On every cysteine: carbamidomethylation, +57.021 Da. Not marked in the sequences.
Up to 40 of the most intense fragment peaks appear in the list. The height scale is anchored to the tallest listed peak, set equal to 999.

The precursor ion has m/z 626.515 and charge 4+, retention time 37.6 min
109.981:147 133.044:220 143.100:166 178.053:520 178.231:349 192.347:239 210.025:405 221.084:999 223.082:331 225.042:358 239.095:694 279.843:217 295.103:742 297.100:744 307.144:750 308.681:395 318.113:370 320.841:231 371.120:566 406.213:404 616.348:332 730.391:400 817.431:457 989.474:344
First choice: DAMICAGASGVSSCM[Oxidation]GDSGGPLVCK
ID confidence: 85%
Lower-ranked matches: none of these (15%)
Mods: oxidation on M15
Explained intensity: 35%
Cleavages seen: 7 of 24
Order not shown by the fragments: D1-M3, I4-M15, G16-D17, P21-L22, C24-K25
Peak identities:
Imm-C(cam)	133.044
y2	307.144
y5 2+	308.681
b3	318.113
y3	406.213
y5	616.348
y7	730.391
y8	817.431
y10	989.474

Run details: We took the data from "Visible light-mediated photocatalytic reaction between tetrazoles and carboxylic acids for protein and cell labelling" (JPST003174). Enzyme: trypsin. The technique used to fragment the peptides was HCD.